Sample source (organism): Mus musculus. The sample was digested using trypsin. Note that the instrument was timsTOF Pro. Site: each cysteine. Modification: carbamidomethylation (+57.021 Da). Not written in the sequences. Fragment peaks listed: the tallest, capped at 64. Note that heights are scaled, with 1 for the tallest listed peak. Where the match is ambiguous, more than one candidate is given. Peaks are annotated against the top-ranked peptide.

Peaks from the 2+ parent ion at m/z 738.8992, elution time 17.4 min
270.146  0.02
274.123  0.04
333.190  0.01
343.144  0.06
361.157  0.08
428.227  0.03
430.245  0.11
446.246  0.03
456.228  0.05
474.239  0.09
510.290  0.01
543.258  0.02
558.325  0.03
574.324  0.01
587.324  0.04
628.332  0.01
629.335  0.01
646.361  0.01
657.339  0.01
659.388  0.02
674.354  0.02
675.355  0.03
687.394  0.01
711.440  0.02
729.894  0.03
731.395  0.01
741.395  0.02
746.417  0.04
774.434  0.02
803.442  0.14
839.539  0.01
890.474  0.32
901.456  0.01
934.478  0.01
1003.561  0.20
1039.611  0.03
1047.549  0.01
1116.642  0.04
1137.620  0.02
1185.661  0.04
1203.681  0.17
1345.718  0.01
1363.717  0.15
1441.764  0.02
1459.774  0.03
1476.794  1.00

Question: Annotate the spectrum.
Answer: 274.123 -> b2, 333.190 -> y2, 343.144 -> b3-H2O, 361.157 -> b3, 430.245 -> y3, 446.246 -> a4, 456.228 -> b4-H2O, 474.239 -> b4, 587.324 -> b5, 646.361 -> a6, 657.339 -> b12-NH3^2, 659.388 -> y5, 674.354 -> b6, 729.894 -> prec-H2O^2, 746.417 -> y6, 803.442 -> y7, 890.474 -> y8, 901.456 -> b9-H2O, 1003.561 -> y9, 1047.549 -> b10, 1116.642 -> y10, 1185.661 -> y11-H2O, 1203.681 -> y11, 1363.717 -> y12, 1476.794 -> prec

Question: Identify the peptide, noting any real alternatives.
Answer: LCSLLSGSTKPWK
Assignment confidence: firm
Competing matches: none

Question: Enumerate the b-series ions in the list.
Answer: b2, b3, b4, b5, b6 and b10.

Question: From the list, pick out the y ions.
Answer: y2, y3, y5, y6, y7, y8, y9, y10, y11 and y12.

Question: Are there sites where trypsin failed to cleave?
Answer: No site was missed.